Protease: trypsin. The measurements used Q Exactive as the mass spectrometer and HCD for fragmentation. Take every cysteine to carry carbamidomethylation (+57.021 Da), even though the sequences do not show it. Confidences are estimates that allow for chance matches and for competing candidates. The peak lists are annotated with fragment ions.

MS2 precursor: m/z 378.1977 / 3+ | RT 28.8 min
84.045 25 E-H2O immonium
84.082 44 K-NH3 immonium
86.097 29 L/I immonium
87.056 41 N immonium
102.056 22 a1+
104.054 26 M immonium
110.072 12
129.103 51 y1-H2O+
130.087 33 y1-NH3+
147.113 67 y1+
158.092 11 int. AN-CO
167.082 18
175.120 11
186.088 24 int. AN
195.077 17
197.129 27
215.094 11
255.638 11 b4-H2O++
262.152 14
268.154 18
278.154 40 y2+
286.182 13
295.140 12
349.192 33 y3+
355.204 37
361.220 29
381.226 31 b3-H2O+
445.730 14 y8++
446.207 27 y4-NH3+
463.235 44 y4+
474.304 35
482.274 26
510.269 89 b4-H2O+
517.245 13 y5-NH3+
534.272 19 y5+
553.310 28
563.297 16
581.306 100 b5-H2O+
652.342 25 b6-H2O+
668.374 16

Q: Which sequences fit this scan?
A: EIREAANAMK
How sure: almost certain
Alternatives: none found

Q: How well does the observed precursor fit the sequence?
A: Using the theoretical m/z of 378.1975, one obtains an error of +0.6 ppm.